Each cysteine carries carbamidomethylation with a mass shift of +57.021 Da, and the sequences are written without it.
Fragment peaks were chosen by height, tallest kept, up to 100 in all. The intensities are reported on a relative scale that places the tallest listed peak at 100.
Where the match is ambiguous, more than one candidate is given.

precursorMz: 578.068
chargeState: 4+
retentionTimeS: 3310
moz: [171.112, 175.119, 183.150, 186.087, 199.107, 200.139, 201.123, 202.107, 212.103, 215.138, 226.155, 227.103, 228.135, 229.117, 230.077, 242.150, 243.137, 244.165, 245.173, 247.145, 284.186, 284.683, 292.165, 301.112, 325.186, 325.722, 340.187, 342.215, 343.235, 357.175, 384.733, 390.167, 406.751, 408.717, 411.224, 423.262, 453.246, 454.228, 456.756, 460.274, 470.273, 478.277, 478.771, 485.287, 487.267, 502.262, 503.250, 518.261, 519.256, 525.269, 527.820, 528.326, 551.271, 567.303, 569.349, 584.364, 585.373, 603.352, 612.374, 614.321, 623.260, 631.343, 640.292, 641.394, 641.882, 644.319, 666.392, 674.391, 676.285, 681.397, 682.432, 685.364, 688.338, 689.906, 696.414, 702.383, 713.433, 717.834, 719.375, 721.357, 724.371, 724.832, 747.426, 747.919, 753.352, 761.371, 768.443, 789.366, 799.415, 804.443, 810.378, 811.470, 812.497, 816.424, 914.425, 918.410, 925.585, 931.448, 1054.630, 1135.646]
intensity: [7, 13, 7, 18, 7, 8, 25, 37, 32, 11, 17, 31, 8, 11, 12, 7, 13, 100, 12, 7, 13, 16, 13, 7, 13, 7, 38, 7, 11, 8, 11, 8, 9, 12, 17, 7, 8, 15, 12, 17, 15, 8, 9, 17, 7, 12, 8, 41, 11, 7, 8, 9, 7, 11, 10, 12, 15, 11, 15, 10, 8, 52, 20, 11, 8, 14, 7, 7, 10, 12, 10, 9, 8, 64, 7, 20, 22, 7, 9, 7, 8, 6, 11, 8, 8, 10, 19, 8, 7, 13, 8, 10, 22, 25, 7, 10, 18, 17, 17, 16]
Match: KYPELANDPNLELVQNKVPK
Confidence: very high
Next best: -
Modified residues: none
Molecular formula: C104H169N27O32
Explained intensity: 54%
Cleavages seen: 14 of 19
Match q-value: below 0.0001
Neutral mass: 2308.243 Da
Ions assigned:
244.165: y(2)
343.235: y(3)
585.373: y(5)
713.433: y(6)
812.497: y(7)
406.751: y(7)^2+
925.585: y(8)
1054.630: y(9)
527.820: y(9)^2+
584.364: y(10)^2+
689.906: y(12)^2+
460.274: y(12)^3+
747.426: y(13)^2+
804.443: y(14)^2+
292.165: b(2)
518.261: b(4)
631.343: b(5)
702.383: b(6)
816.424: b(7)
408.717: b(7)^2+
931.448: b(8)
226.155: y(2)-H2O
696.414: y(6)-NH3
681.397: y(12)-NH3^2+
614.321: b(5)-NH3
685.364: b(6)-NH3
914.425: b(8)-NH3
603.352: a(5)
674.391: a(6)
301.112: AND internal
325.186: PNL internal
340.187: PEL internal
342.215: NKV internal
357.175: NLE internal
390.167: YPE internal
411.224: PELA internal
454.228: PNLE internal
470.273: VQNK internal
503.250: YPEL internal
525.269: PELAN internal
640.292: PELAND internal
528.326: y(9)^2+ 13C

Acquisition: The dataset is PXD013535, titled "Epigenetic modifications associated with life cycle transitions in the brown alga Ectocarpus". The sample under study is from Ectocarpus siliculosus. Sample conditions: strain: Ec32; material: histones from isolated nuclei; extract: acid-extracted histones, SDS-PAGE gel band, protease digest. Protein digestion was performed with trypsin. MS2 spectra: HCD, acquired on Q Exactive HF-X.